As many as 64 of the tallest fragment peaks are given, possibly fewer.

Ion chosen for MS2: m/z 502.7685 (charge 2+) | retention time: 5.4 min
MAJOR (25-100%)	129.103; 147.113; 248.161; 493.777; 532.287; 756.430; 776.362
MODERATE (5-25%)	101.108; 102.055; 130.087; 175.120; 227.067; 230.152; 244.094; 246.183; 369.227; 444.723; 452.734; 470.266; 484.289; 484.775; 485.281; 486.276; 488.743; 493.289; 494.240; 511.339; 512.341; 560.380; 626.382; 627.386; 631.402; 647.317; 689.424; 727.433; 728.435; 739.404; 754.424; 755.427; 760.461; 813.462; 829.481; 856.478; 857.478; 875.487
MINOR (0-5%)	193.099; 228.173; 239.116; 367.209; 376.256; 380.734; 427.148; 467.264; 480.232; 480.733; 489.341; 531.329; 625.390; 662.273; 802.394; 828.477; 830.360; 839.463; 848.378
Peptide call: EDAEALKTK
Conf.: very strong, 99%
Lower-ranked matches: none found
PTMs: none | Molecular formula: C42H73N11O17 | Precursor error: +3.8 ppm | Source protein: Large ribosomal subunit protein bL12 (rplL, A0A8S0WEH6) | Organism: Acididesulfobacillus acetoxydans | Order not shown by the fragments: none
Fragment annotation: 147.11 y1, 248.16 y2, 376.26 y3, 489.34 y4, 560.38 y5, 689.42 y6, 760.46 y7, 380.73 y7 2+, 875.49 y8, 129.10 y1-H2O, 130.09 y1-NH3, 230.15 y2-H2O, 857.48 y8-H2O, 227.07 b2-H2O, 427.15 b4-H2O, 102.06 a1, 101.11 immonium K
Further peaks fit a co-eluting peptide: VKEDYPPR [z=2] - 175.12 y1, 228.17 b2, 369.23 y3, 532.29 y4, 647.32 y5, 776.36 y6

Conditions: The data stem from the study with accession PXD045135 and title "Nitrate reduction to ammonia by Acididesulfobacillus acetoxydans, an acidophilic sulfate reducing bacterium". The material is from Acididesulfobacillus acetoxydans. Sample conditions: strain: DSM 29876; material: cells; medium: anoxic basal medium with glycerol and yeast extract; time: mid-exponential phase; treatment: nitrate as electron acceptor (20 mM nitrate). The proteins had been digested by trypsin. Spectra from Orbitrap Exploris 480, fragmentation method HCD.